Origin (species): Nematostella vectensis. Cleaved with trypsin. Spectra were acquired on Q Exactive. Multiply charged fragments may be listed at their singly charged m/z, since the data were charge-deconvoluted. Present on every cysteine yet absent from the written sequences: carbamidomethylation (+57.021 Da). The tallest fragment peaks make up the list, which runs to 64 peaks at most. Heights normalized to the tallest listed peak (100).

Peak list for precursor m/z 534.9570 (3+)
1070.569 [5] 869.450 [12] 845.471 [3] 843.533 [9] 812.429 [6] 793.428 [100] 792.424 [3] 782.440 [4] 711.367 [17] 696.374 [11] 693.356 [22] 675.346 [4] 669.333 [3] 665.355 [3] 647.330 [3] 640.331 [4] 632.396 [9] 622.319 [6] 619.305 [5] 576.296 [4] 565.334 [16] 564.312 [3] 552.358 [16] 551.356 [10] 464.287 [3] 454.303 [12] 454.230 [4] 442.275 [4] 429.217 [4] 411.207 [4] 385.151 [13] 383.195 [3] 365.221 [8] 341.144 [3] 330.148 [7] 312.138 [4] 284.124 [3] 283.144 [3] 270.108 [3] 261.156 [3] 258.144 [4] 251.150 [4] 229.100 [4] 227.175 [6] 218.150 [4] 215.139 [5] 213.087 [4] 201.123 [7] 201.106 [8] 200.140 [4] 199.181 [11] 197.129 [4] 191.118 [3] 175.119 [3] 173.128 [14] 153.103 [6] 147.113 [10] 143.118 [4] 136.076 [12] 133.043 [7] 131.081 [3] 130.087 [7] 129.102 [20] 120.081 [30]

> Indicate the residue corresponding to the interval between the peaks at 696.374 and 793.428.
With a residue mass of 97.053, proline (P) matches the gap of 97.054.

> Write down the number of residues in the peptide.
The peptide is 15 residues long.

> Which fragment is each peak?
147.11 = y1+, 218.15 = y2+, 365.22 = y3+, 464.29 = y4+, 565.33 = y5+, 696.37 = y6+, 793.43 = y7+, 258.14 = b2+, 640.33 = b6+, 711.37 = b7+, 693.36 = b13++, 129.10 = y1-H2O+, 130.09 = y1-NH3+, 200.14 = y2-H2O+, 201.12 = y2-NH3+, 622.32 = b6-H2O+, 792.42 = b8-H2O+, 197.13 = internal VP, 201.11 = internal PM-CO, 213.09 = internal PD, 229.10 = internal PM, 270.11 = internal GPD, 284.12 = internal PDA, 312.14 = internal PMT-H2O, 330.15 = internal PMT, 341.14 = internal GPDA, 383.20 = internal LGPD, 429.22 = internal VPMT, 120.08 = immonium F

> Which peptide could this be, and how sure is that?
EKLGPDAVPMTVFAK
Assignment confidence: near certain, 99%

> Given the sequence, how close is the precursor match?
The computed m/z is 534.9568; the error is therefore +0.3 ppm.